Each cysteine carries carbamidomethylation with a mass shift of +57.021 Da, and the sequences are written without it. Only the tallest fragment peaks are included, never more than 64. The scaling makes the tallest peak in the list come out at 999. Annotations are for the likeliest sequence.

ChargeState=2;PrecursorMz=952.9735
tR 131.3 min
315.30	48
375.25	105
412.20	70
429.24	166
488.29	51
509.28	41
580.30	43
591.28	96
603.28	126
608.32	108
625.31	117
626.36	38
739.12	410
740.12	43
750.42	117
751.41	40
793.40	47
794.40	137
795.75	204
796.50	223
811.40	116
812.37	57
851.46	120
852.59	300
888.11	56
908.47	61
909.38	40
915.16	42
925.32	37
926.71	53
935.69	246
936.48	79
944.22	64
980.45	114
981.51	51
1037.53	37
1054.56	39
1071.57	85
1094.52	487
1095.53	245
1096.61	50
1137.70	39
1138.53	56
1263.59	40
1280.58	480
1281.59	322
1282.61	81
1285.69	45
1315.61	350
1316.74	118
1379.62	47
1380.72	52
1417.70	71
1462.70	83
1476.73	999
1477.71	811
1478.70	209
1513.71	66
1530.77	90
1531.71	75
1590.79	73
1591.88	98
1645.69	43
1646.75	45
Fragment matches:
375.25	y3
488.29	y4
603.28	y5
750.42	y6
851.46	y7
980.45	y8
1094.52	y9
1280.58	y10
1379.62	y11
1476.73	y12
739.12	y12++
1590.79	y13
795.75	y13++
852.59	y14++
315.30	b3
429.24	b4
625.31	b6
811.40	b7
925.32	b8
1054.56	b9
1417.70	b12
1530.77	b13
1645.69	b14
1263.59	y10-NH3
412.20	b4-NH3
509.28	b5-NH3
608.32	b6-NH3
793.40	b7-H2O
794.40	b7-NH3
908.47	b8-NH3
1037.53	b9-NH3
1138.53	b10-NH3
1285.69	b11-NH3
1513.71	b13-NH3
626.36	b6 M+1
751.41	y6 M+1
812.37	b7 M+1
909.38	b8-NH3 M+1
981.51	y8 M+1
1095.53	y9 M+1
1281.59	y10 M+1
1477.71	y12 M+1
1531.71	b13 M+1
1646.75	b14 M+1
Match: SNLNPVWNETFDIDLK, very strong, 99%
Formula: C86H129N21O28; Share of listed intensity explained: 76%; Bond coverage: 13 of 15; Residues whose order the peaks leave open: S1-N2, L15-K16

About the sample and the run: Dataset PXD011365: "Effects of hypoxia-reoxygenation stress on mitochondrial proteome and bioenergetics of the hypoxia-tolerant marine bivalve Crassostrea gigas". Organism: Magallana gigas. Recorded for this sample: material: gill mitochondria; extract: phosphoprotein-enriched mitochondrial proteins. Digestion of the proteins employed trypsin. Precursors were fragmented using CID. MS2 resolution: low (0.5 m/z tolerance).